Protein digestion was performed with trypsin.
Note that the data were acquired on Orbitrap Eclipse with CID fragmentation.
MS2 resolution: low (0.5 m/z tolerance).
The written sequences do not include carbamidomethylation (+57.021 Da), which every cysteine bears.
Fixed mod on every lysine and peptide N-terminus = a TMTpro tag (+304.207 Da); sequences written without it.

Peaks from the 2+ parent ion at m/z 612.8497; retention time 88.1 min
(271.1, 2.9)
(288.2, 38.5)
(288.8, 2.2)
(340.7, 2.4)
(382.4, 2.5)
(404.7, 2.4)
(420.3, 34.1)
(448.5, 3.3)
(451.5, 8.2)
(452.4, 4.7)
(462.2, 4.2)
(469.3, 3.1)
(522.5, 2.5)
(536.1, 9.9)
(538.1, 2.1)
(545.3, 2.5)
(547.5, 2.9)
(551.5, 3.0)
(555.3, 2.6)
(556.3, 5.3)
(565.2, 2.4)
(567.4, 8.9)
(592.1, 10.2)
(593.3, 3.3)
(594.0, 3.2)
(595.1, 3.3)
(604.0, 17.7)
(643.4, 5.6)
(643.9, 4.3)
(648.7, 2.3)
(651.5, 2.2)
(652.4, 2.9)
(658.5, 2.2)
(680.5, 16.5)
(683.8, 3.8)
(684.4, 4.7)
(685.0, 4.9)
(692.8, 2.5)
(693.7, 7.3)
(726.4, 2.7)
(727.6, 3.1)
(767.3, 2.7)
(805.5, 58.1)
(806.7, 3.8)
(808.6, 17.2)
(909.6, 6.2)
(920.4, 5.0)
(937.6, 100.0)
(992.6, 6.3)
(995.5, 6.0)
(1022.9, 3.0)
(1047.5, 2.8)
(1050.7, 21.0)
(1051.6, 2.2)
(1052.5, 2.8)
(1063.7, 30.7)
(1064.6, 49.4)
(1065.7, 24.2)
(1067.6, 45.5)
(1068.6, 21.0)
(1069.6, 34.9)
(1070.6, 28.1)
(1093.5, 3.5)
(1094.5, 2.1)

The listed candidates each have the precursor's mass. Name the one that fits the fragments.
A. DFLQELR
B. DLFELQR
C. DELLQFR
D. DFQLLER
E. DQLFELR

Option A: DFLQELR. Matches among the b and y ions: 10 for A, 6 for B, 3 for C, 6 for D and 6 for E.

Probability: 98%
Peak identities:
ion	m/z
y2	288.2
b1	420.3
b2	567.4
precursor-H2O^2	604.0
a3	652.4
y5	658.5
b3	680.5
y6	805.5
y6 M+1	806.7
b4	808.6
a5	909.6
b5	937.6
b6	1050.7
b6 M+1	1051.6